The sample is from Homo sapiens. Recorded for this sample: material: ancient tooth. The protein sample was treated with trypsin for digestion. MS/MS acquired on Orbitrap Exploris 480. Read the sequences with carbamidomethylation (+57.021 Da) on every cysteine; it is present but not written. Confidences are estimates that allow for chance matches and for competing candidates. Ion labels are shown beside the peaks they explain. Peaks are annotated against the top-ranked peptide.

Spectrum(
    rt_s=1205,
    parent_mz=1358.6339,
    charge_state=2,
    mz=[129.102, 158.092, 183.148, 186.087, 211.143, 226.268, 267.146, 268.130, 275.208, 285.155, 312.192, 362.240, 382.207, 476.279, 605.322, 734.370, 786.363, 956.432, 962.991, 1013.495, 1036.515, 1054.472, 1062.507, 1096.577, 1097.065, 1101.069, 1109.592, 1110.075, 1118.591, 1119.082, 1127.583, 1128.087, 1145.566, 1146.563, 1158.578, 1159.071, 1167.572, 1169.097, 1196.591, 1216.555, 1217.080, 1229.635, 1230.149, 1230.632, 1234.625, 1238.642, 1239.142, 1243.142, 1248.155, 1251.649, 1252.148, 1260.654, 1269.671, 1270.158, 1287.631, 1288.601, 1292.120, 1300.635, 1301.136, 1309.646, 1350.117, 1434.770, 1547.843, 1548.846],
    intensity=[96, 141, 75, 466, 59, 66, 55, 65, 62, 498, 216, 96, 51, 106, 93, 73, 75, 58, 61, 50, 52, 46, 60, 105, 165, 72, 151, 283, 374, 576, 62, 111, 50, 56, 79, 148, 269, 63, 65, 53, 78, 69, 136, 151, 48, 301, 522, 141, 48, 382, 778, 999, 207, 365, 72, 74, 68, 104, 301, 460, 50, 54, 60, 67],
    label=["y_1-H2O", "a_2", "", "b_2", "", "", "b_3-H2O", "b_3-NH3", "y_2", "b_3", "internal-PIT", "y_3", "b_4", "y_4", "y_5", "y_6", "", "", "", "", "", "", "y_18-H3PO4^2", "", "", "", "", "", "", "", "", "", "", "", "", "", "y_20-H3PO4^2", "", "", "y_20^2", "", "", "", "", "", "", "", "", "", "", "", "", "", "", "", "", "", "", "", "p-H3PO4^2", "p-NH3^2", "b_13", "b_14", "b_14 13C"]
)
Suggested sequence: NAVPITPTLNREQLS[+79.9663]TS[+79.9663]EENSKK (about even) or NAVPITPTLNREQLST[+79.9663]S[+79.9663]EENSKK (less likely) or NAVPITPTLNREQLS[+79.9663]T[+79.9663]SEENSKK (less likely)
Protein: Alpha-S2-casein (CSN1S2, P02663); Position in protein: 130-152; Taxon: Bos taurus; Precursor neutral mass: 2715.253 Da